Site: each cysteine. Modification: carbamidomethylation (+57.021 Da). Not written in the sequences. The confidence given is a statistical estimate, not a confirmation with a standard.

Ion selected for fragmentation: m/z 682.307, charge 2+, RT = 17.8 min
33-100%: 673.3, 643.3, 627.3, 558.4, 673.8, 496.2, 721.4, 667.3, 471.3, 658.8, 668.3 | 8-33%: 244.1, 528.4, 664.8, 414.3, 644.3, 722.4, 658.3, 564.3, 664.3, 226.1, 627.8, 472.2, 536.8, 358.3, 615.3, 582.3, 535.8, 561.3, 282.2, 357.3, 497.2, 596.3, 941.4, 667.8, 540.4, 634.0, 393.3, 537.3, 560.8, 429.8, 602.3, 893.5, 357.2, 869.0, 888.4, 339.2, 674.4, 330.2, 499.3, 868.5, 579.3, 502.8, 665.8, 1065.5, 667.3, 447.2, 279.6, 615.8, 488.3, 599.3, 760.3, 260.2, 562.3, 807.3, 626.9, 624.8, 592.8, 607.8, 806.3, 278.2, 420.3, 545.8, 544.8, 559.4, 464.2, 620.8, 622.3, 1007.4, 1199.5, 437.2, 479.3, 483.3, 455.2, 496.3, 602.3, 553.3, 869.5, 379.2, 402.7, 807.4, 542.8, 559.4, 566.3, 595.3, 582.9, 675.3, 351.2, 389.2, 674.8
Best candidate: DQLDFYSGGPLK, carrying an aluminium ion in place of three protons (+23.958 Da) at an undetermined site (strong)
From protein: Vacuolar protein 8 (VAC8, P39968)
Location: 39-50
Annotated peaks:
b_2-18	226.1
b_2	244.1
y_2	260.2
b_3-18	339.2
b_3 or y_3	357.2
y_4	414.3
y_5	471.3
b_4	496.2
y_6-18	540.4
y_6	558.4
y_6 13C	559.4
a_5	615.3
b_5	643.3
b_5 13C	644.3
precursor-18^2	673.3
y_7	721.4
y_7 13C	722.4
b_6	806.3
y_8	868.5
b_7	893.5
b_9 or y_9	1007.4
b_11-18	1199.5

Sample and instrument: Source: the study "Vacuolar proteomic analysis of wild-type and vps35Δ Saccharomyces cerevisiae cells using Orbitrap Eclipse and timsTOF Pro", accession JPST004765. The biological material was derived from Saccharomyces cerevisiae. The sample: strain: BY4741; material: isolated vacuoles; genotype: vps35 deletion; time: stationary phase. The peptides result from digestion with trypsin. The fragment scans are low resolution (about ±0.5 m/z).